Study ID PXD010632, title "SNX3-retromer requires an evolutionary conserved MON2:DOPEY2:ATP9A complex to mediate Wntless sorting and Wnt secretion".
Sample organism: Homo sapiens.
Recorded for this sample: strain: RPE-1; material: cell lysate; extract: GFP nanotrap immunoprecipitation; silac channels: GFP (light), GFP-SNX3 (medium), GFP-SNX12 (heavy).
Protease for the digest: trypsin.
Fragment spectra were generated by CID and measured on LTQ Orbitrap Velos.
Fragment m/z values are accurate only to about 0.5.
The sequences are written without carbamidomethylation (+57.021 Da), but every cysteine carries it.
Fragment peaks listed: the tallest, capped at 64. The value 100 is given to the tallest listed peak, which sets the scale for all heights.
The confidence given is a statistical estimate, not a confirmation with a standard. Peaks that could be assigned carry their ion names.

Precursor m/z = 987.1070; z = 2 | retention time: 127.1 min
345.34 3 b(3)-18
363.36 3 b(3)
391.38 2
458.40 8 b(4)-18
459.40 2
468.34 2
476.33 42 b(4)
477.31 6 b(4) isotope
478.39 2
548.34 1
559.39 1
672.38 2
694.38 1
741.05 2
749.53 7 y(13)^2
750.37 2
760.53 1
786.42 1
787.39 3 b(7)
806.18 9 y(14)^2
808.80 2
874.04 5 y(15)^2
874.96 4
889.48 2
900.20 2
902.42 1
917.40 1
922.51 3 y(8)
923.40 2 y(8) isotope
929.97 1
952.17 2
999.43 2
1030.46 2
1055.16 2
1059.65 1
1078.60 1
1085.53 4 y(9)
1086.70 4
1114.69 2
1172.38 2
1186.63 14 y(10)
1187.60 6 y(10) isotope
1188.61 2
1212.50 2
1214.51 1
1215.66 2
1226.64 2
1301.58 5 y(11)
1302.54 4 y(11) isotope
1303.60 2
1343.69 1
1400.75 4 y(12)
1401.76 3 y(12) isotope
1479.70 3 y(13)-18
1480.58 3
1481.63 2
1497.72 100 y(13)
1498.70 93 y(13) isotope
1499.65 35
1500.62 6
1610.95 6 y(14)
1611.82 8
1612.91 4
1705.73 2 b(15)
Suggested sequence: LLK[Label:13C(6)15N(2)]IPVDTYNNILTVLK[Label:13C(6)15N(2)] - 0.99
Mods: a heavy SILAC label on K3 and a heavy SILAC label on K17; Formula: C80[13C]12H157N17[15N]4O25; Matched intensity: 74%; Organism: Homo sapiens; Measured neutral mass: 1972.199 Da; Stretches of unproven order: N10-V15, L16-K17